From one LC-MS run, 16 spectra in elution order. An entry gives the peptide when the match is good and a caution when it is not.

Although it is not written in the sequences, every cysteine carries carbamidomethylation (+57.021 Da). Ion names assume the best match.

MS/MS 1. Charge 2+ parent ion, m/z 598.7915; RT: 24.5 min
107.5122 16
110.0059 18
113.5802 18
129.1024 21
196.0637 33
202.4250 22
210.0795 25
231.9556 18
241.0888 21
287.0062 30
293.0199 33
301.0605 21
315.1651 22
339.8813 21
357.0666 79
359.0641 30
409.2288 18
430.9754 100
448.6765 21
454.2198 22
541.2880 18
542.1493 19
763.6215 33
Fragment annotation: 315.1651 b(3) | 409.2288 y(3)
Peptide: LNSNNSASPHR (prob. 60%)

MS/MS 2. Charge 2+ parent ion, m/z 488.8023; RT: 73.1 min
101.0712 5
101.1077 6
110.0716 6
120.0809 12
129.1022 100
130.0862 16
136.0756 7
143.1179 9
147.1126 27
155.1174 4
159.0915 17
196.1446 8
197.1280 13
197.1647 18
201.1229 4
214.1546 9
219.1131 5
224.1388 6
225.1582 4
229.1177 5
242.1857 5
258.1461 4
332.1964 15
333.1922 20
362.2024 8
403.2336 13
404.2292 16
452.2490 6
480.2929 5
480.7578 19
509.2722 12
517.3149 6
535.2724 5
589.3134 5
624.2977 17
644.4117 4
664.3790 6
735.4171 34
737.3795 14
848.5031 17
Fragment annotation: 101.1077 a(1) | 120.0809 immonium F | 129.1022 y(1)-H2O | 130.0862 y(1)-NH3 | 147.1126 y(1) | 159.0915 immonium W | 225.1582 b(2)-NH3 | 242.1857 b(2) | 332.1964 internal-IAF | 333.1922 y(2) | 403.2336 internal-AFIA | 404.2292 y(3) | 480.2929 precursor-NH3^2 | 517.3149 y(4) | 644.4117 b(6) | 664.3790 y(5) | 735.4171 y(6) | 848.5031 y(7)
Peptide: KIAFIAWK (prob. 99%)
Looks chimeric with: QLLDFSQK, 2+, precursor 489.77. Ions: 362.2024 y(3) | 509.2722 y(4) | 624.2977 y(5) | 737.3795 y(6)

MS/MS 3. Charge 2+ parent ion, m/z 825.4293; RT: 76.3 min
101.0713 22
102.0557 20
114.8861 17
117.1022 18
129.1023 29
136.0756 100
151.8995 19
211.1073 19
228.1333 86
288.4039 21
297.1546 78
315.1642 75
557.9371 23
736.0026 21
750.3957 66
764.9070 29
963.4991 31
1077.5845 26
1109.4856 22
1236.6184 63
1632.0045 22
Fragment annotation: 101.0713 immonium Q | 129.1023 y(1)-H2O | 211.1073 b(2)-NH3 | 228.1333 b(2) | 297.1546 b(3)-H2O | 315.1642 b(3) | 750.3957 y(7) | 963.4991 y(9) | 1236.6184 y(11)
Peptide: VQSVCLNVSSTLQSK (prob. 90%)

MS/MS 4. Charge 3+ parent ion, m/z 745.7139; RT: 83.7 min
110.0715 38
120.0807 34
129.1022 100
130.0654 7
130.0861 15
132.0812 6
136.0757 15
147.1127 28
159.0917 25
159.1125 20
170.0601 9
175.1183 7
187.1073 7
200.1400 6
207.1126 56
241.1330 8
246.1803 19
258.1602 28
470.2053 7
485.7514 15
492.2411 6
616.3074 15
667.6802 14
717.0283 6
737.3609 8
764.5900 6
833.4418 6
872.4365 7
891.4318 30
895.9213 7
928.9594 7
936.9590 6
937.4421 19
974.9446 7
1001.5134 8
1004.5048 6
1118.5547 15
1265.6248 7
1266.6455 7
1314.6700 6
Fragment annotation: 110.0715 immonium H | 120.0807 immonium F | 129.1022 y(1)-H2O | 130.0861 y(1)-NH3 | 147.1127 y(1) | 207.1126 a(2) | 246.1803 y(2) | 485.7514 b(8)^2 | 492.2411 b(4) | 616.3074 b(10)^2 | 667.6802 y(17)^3 | 833.4418 b(7) | 872.4365 y(15)^2 | 891.4318 y(8) | 936.9590 y(16)^2 | 937.4421 b(16)-NH3^2 | 1004.5048 y(9) | 1118.5547 y(10) | 1265.6248 y(11)
Peptide: SFKEEIVHFNISEDNTVVK (prob. 99%)

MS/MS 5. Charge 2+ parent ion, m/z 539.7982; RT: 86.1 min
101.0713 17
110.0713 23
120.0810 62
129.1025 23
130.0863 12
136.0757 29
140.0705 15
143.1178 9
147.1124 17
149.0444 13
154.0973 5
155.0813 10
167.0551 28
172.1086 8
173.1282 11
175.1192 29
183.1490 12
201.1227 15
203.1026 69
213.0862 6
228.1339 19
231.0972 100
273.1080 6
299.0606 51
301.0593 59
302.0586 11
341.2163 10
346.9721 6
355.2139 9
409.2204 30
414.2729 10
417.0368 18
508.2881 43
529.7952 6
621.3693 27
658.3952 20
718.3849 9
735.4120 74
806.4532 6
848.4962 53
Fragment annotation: 120.0810 immonium F | 175.1192 y(1) | 203.1026 a(2) | 213.0862 b(2)-H2O | 228.1339 internal-IN | 231.0972 b(2) | 341.2163 internal-INL | 409.2204 y(3) | 508.2881 y(4) | 621.3693 y(5) | 718.3849 y(6)-NH3 | 735.4120 y(6) | 848.4962 y(7)
Peptide: TEINLVSFR (prob. 99%)

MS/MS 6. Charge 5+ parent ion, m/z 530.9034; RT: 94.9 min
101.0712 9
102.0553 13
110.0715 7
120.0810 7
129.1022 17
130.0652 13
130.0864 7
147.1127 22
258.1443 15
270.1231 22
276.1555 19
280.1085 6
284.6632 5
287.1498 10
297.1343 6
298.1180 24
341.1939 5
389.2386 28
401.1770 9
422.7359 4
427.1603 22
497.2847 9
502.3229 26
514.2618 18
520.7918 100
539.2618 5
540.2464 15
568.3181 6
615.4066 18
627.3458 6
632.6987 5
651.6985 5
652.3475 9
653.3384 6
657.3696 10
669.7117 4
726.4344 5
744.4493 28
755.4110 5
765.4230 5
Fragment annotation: 101.0712 immonium Q | 102.0553 immonium E | 110.0715 immonium H | 129.1022 y(1)-H2O | 130.0864 y(1)-NH3 | 147.1127 y(1) | 258.1443 internal-GLS | 284.6632 y(6)^2 | 341.1939 y(3) | 401.1770 b(3) | 497.2847 y(5) | 514.2618 b(4) | 568.3181 y(6) | 627.3458 b(5) | 632.6987 y(18)^3 | 657.3696 b(17)^3 | 755.4110 b(6)
Peptide: REDLIQIINHNLRPGLSLAGVGHK (prob. 90%)

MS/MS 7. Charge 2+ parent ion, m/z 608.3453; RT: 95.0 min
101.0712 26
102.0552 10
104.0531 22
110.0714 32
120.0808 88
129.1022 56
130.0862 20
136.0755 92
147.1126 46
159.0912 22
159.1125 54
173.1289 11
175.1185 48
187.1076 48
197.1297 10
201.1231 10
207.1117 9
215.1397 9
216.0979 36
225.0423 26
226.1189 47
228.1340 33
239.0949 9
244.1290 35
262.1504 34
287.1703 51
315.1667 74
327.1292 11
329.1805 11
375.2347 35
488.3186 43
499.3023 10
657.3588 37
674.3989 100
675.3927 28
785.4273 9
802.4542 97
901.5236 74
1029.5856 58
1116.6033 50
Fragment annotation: 101.0712 immonium Q | 159.0912 immonium W | 159.1125 a(2) | 173.1289 internal-IS-CO | 175.1185 y(1) | 187.1076 b(2) | 201.1231 internal-IS | 216.0979 internal-SGA | 226.1189 b(3)-H2O | 228.1340 internal-VQ | 244.1290 b(3) | 262.1504 y(2) | 287.1703 a(4) | 315.1667 b(4) | 375.2347 y(3) | 488.3186 y(4) | 674.3989 y(5) | 785.4273 y(6)-NH3 | 802.4542 y(6) | 901.5236 y(7) | 1029.5856 y(9)
Peptide: VSGAVQWLISR (prob. 99%)

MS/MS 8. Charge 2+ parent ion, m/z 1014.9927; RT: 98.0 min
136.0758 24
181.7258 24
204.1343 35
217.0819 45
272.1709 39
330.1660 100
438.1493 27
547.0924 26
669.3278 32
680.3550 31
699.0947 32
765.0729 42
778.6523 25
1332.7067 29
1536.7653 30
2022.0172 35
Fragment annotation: 204.1343 y(2) | 217.0819 b(2) | 330.1660 b(3) | 680.3550 y(6)
Peptide: SELVTESQM[+15.9949]QSIFTDIGK (prob. 60%)

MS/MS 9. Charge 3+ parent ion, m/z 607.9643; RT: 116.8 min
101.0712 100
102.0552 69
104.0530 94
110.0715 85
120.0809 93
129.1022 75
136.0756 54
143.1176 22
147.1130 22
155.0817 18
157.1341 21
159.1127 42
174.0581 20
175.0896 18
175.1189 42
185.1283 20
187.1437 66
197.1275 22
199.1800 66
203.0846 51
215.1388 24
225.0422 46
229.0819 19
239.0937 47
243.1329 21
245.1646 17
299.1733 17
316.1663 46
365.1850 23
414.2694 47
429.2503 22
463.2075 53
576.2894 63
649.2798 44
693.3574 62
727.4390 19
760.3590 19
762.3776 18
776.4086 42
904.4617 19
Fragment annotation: 101.0712 immonium Q | 102.0552 immonium E | 104.0530 immonium M | 175.1189 y(1) | 463.2075 y(3) | 576.2894 y(4) | 776.4086 y(6) | 904.4617 y(7)
Peptide: SAMSEIEGIQSLICQR (prob. 90%)

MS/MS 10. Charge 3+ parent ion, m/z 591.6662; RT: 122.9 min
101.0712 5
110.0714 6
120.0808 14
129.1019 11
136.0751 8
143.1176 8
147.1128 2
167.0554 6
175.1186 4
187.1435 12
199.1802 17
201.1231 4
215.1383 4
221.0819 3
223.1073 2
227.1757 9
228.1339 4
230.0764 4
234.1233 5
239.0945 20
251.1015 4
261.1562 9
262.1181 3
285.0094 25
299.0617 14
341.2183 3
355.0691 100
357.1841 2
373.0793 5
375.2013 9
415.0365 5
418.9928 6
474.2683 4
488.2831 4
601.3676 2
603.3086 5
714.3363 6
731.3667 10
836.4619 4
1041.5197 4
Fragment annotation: 101.0712 immonium Q | 120.0808 immonium F | 129.1019 y(1)-H2O | 147.1128 y(1) | 199.1802 a(2) | 227.1757 b(2) | 261.1562 y(2) | 341.2183 b(3) | 357.1841 y(6)-H2O^2 | 375.2013 internal-LNF | 474.2683 y(4) | 488.2831 b(4) | 601.3676 b(5) | 603.3086 y(5) | 714.3363 y(6)-NH3 | 731.3667 y(6) | 1041.5197 y(9)-H2O
Peptide: ILNFLLNTLQENVNK (prob. 99%)

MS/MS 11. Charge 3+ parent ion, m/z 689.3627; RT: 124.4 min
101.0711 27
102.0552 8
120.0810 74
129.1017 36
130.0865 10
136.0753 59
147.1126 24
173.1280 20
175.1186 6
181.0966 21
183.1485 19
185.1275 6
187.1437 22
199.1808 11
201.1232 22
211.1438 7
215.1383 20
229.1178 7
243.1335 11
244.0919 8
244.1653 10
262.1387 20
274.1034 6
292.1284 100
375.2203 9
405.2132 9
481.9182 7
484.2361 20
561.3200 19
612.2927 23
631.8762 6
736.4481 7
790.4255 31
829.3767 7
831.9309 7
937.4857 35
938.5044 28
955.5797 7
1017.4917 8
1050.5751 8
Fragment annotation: 101.0711 immonium Q | 120.0810 immonium F | 129.1017 y(1)-H2O | 130.0865 y(1)-NH3 | 136.0753 immonium Y | 147.1126 y(1) | 173.1280 internal-LS-CO | 183.1485 internal-IP-CO | 201.1232 internal-LS | 211.1438 internal-IP | 229.1178 internal-LD | 244.0919 internal-DQ | 262.1387 y(2) | 274.1034 internal-SAD | 292.1284 b(2) | 375.2203 y(3) | 405.2132 b(3) | 484.2361 internal-PLSAD | 561.3200 y(5) | 612.2927 internal-PLSADQ | 790.4255 y(7) | 937.4857 y(8) | 1050.5751 y(9)
Peptide: YQIPLSADQLFTQSVLDK (prob. 99%)

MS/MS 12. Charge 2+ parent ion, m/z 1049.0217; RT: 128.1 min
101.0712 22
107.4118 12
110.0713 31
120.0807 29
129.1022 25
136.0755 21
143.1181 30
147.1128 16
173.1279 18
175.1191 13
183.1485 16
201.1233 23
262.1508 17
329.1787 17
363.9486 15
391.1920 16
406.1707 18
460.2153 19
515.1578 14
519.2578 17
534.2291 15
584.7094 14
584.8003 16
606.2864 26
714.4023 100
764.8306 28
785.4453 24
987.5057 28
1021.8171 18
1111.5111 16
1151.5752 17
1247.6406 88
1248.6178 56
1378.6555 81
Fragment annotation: 101.0712 immonium Q | 129.1022 y(1)-H2O | 136.0755 immonium Y | 147.1128 y(1) | 173.1279 a(2) | 201.1233 b(2) | 329.1787 b(3) | 406.1707 internal-QNY | 519.2578 internal-LQNY | 606.2864 b(5) | 714.4023 y(6) | 785.4453 y(7) | 987.5057 y(9) | 1247.6406 y(11) | 1378.6555 y(12)
Peptide: SLQNYIMPYAMAPILDEK (prob. 99%)

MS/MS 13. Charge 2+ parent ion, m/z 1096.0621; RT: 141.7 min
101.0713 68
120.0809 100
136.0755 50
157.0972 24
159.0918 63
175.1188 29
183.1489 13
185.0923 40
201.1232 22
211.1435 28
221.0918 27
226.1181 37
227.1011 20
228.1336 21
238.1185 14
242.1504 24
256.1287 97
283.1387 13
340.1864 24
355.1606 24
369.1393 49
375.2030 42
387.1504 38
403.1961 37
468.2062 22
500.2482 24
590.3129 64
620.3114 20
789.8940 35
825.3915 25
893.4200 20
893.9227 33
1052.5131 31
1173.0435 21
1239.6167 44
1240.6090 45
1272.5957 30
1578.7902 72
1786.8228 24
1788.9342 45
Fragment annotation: 101.0713 immonium Q | 120.0809 immonium F | 136.0755 immonium Y | 157.0972 a(2) | 159.0918 immonium W | 175.1188 y(1) | 183.1489 internal-PL-CO | 185.0923 b(2) | 211.1435 internal-PL | 227.1011 internal-EP | 228.1336 a(3) | 238.1185 b(3)-H2O | 256.1287 b(3) | 340.1864 internal-PLE | 375.2030 a(4) | 403.1961 b(4) | 500.2482 b(5) | 620.3114 y(9)^2 | 789.8940 y(12)^2 | 1239.6167 y(9) | 1578.7902 y(12) | 1788.9342 y(14)
Peptide: SPAFPLPLEPYTQEFLWR (prob. 90%)

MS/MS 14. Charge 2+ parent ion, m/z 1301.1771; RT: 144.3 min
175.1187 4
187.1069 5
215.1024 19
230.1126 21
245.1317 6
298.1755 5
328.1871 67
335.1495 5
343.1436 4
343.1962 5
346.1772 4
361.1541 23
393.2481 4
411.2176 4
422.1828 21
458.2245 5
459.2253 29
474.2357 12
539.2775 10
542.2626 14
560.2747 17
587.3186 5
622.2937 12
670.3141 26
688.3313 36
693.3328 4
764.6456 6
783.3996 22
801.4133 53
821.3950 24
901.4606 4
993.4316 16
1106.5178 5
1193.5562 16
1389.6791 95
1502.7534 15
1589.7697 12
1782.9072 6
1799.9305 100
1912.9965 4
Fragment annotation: 175.1187 y(1) | 335.1495 y(2) | 422.1828 y(3) | 622.2937 y(5) | 693.3328 y(6) | 821.3950 y(7) | 993.4316 y(9) | 1106.5178 y(10)
Peptide: GVLM[+15.9949]TQSPLSLPVRLGDQASISCR (prob. 90%)

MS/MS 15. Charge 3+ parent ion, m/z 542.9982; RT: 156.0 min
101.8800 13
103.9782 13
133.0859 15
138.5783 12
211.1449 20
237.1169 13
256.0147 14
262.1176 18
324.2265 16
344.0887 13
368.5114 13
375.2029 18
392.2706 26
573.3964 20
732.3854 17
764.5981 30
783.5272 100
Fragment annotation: 211.1449 internal-IP | 262.1176 b(2) | 324.2265 internal-IIP | 375.2029 b(3) | 392.2706 y(7)^2 | 573.3964 y(5) | 783.5272 y(7)
Peptide: NFIENIIPIIISLK (prob. 90%)

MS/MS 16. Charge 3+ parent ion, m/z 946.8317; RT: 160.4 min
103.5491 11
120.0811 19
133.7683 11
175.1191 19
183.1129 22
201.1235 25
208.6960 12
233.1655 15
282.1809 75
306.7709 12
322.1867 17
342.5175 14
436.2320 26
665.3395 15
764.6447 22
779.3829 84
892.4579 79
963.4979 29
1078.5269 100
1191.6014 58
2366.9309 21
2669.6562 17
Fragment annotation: 120.0811 immonium F | 175.1191 y(1) | 183.1129 b(2)-H2O | 201.1235 b(2) | 282.1809 b(3)-H2O | 322.1867 y(2) | 436.2320 y(3) | 665.3395 y(5) | 779.3829 y(6) | 892.4579 y(7) | 963.4979 y(8) | 1078.5269 y(9) | 1191.6014 y(10)
Peptide: VTVLGYGLLTTDAETLLDALNTQNFR (prob. 90%)

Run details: Taxon: Mus musculus. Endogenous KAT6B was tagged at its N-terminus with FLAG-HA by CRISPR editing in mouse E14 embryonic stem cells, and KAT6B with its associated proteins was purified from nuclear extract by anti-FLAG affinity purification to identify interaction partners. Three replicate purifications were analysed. Experimental condition: strain: E14 embryonic stem cells; material: nuclear extract; genotype: endogenous N-terminal FLAG-HA-tagged Kat6b; treatment: FLAG affinity purification, bait KAT6B; extract: anti-FLAG pull-down eluate, in-gel trypsin digest. Enzyme: trypsin. Note that the data were acquired on Orbitrap Fusion Lumos with HCD fragmentation.